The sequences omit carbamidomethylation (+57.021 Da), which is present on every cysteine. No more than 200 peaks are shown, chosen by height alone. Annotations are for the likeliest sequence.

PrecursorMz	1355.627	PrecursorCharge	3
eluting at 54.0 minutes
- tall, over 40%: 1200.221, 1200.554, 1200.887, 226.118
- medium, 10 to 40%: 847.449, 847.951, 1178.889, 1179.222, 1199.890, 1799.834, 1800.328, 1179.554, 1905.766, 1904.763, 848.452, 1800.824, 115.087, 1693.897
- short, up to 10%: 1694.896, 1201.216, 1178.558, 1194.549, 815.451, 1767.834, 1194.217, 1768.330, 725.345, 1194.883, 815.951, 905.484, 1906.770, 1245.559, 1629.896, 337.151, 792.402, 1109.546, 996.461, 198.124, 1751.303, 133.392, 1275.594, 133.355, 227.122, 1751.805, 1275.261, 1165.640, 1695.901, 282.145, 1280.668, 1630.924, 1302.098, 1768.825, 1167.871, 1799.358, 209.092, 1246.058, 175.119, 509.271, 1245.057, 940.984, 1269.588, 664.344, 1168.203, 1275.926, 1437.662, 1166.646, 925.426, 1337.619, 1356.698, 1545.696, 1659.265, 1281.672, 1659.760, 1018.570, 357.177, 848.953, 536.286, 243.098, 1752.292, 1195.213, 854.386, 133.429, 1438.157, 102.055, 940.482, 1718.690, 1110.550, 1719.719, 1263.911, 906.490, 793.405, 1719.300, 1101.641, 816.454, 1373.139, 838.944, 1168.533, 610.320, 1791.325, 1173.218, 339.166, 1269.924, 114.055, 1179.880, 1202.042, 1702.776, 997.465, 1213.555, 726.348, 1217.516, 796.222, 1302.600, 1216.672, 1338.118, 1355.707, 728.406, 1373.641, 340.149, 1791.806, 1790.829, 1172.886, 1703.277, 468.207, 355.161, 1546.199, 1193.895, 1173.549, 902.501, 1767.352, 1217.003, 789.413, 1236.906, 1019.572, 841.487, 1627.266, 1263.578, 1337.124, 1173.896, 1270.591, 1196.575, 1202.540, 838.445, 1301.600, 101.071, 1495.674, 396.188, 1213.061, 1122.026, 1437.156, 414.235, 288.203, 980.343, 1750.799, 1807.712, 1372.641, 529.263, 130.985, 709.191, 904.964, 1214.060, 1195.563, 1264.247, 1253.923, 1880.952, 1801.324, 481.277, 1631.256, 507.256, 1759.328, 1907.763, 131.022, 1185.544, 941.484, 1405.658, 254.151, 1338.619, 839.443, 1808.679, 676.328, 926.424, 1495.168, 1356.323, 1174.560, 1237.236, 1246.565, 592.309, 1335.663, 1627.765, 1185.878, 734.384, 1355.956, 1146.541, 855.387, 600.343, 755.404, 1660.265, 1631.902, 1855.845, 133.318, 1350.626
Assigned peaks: 175.119 y1 +R, 288.203 y2 +L, 536.286 y4 +TM(ox), 664.344 y5 +Q, 792.402 y6 +Q, 905.484 y7 +L, 1018.570 y8 +L, 1165.640 y9 +F, 1280.668 y10 +D, 755.404 y12++ +TK, 1693.897 y14 +PS, 847.449 y14++, 904.964 y15++ +D, 940.482 y16++ +A, 1245.057 y21++, 1301.600 y22++ +L, 1337.124 y23++ +A, 1372.641 y24++ +A, 1437.156 y25++ +E, 1750.799 y32++, 114.055 b1 +(ac)-A, 243.098 b2 +E, 340.149 b3 +P, 468.207 b4 +Q, 600.343 y5-CH4SO, 728.406 y6-CH4SO, 841.487 y7-CH4SO, 1101.641 y9-CH4SO, 1216.672 y10-CH4SO, 1629.896 y14-CH4SO, 815.451 y14-CH4SO++, 838.445 y14-H2O++, 838.944 y14-NH3++, 1213.061 y21-CH4SO++, 1790.829 y33-NH3++, 101.071 imm(Q), 102.055 imm(E), 793.405 y6 isotope, 815.951 y14-CH4SO++ isotope, 816.454 y14-CH4SO++ 2nd isotope, 839.443 y14-NH3++ isotope, 847.951 y14++ isotope, 848.452 y14++ 2nd isotope, 848.953 y14++ 3rd isotope, 906.490 y7 isotope, 940.984 y16++ isotope, 941.484 y16++ 2nd isotope, 1019.572 y8 isotope, 1166.646 y9 isotope, 1213.555 y21-CH4SO++ isotope, 1214.060 y21-CH4SO++ 2nd isotope, 1245.559 y21++ isotope, 1246.058 y21++ 2nd isotope, 1246.565 y21++ 3rd isotope, 1281.672 y10 isotope, 1302.098 y22++ isotope, 1302.600 y22++ 2nd isotope, 1337.619 y23++ isotope, 1338.118 y23++ 2nd isotope, 1338.619 y23++ 3rd isotope, 1373.139 y24++ isotope, 1373.641 y24++ 2nd isotope, 1437.662 y25++ isotope, 1438.157 y25++ 2nd isotope, 1694.896 y14 isotope, 1695.901 y14 2nd isotope, 1751.303 y32++ isotope, 1751.805 y32++ 2nd isotope, 1752.292 y32++ 3rd isotope, 1791.325 y33-NH3++ isotope
Ranked matches: {"(ac)-AEPQPPSGGLTDEAALSCCSDADPSTKDFLLQQTM(ox)LR": "99%"}
Mods: acetylation on the N-terminus and oxidation on M35; Elemental formula: C169H270N46O64S3; Theoretical neutral mass: 4063.8449 Da; Intensity explained: 26%; Bond coverage: 23 of 36; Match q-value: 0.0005; From protein: Lactoylglutathione lyase (GLO1, Q04760); Position in protein: 2-38; Taxon: Homo sapiens; Observed mass: 4063.859 Da; Residues the ladder does not order: P6-D12, S17-D21, P24-S25, T26-K27, T34-M35

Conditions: The origin of the sample is Homo sapiens. Sample conditions: material: right atrium biopsy; clinical group: mitral valve regurgitation; fraction: 10. Proteins were proteolysed with trypsin. Acquisition details: instrument Q Exactive, fragmentation HCD.